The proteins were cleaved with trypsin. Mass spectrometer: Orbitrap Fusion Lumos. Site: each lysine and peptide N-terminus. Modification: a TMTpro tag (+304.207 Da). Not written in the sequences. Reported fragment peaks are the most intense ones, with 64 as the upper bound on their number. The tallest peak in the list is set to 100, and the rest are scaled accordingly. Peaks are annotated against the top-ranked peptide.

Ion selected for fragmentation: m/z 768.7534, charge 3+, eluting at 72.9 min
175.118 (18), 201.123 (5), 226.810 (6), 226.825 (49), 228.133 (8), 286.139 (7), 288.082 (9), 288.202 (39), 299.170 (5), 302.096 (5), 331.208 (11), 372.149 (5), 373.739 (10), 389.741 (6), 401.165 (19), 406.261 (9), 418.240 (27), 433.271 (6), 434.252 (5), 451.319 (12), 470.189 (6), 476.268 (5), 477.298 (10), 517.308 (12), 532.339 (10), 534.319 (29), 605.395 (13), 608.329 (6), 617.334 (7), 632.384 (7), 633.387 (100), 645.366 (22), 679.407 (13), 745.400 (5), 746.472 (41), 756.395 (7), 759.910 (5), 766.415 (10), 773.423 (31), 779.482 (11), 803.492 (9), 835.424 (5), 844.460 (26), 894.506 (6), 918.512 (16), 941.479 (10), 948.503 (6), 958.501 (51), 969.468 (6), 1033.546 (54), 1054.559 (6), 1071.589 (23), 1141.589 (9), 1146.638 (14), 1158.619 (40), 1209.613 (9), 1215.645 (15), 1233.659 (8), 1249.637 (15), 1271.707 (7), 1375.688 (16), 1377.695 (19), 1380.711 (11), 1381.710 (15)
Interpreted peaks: 175.118 (y1); 331.208 (y3); 418.240 (y4); 517.308 (y5); 645.366 (y6); 773.423 (y7); 844.460 (y8); 958.501 (y9); 1071.589 (y10); 1158.619 (y11); 1271.707 (y12); 406.261 (b1); 477.298 (b2); 534.319 (b3); 633.387 (b4); 746.472 (b5); 803.492 (b6); 918.512 (b7); 1033.546 (b8); 1146.638 (b9); 1233.659 (b10); 756.395 (y7-NH3); 941.479 (y9-NH3); 1054.559 (y10-NH3); 1141.589 (y11-NH3); 1215.645 (b10-H2O); 605.395 (a4); 201.123 (int(LS)); 228.133 (int(LN)); 286.139 (int(LGD)); 288.082 (int(GDD)); 299.170 (int(LNA)); 401.165 (int(LGDD))
Proposed sequence: TAGVLGDDLSLNAQQVSGVR
Est. probability: 99%
Chemical formula: C91[13C]7H167N27[15N]2O34
Monoisotopic mass: 2303.2406 Da
Error: -1.0 ppm
Share of listed intensity explained: 67%
Bond coverage: 18 of 19
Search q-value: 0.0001
Residues whose order the peaks leave open: G18-V19